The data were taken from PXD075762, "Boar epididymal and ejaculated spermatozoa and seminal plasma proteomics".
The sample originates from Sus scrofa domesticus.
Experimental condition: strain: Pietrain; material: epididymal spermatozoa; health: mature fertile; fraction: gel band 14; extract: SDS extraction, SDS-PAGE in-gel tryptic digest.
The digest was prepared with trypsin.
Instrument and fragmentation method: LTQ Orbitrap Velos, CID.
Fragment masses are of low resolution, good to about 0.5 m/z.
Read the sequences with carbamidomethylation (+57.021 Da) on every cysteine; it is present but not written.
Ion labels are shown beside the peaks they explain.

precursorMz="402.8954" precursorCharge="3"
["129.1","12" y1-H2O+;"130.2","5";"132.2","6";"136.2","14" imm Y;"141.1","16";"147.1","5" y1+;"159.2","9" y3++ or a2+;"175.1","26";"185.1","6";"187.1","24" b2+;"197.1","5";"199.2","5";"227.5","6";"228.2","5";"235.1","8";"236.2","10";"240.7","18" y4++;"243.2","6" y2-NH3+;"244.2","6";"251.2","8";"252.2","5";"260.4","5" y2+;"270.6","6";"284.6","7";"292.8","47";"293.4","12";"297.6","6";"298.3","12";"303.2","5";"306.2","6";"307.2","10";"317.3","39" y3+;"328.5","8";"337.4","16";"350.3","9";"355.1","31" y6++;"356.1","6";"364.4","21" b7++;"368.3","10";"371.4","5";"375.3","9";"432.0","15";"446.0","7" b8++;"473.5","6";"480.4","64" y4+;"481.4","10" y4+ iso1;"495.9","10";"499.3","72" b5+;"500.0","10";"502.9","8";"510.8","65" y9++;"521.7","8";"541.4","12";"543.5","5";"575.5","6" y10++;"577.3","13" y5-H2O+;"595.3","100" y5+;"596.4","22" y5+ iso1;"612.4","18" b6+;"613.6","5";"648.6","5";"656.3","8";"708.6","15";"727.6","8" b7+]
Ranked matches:
1. GEKLAIDYGIK - low
2. GEKLALDYGIK - low
Measured neutral mass: 1205.664 Da